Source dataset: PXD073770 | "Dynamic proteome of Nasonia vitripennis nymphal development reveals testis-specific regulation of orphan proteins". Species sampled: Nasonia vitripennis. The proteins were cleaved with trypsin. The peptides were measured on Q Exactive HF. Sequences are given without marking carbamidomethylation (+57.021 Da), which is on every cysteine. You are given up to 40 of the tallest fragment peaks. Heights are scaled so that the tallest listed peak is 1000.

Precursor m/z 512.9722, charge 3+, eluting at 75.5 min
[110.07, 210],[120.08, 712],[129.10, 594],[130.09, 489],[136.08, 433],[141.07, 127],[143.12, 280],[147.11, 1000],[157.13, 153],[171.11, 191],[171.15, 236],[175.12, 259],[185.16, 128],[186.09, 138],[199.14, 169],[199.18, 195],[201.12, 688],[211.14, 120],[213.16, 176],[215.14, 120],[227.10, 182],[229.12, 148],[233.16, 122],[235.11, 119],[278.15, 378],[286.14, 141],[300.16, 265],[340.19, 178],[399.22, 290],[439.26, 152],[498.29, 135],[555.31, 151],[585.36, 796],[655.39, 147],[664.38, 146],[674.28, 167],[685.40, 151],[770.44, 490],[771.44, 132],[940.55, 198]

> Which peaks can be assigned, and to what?
147.11: y1 | 585.36: y5 | 129.10: y1-H2O | 770.44: y7 | 130.09: y1-NH3 | 399.22: b4 | 300.16: b3 | 940.55: y9 | 340.19: PEL internal | 439.26: PELV internal | 498.29: b5

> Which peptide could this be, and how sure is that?
ADIVVVGIGQPELVK - 99%

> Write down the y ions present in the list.
y1, y5, y7 and y9.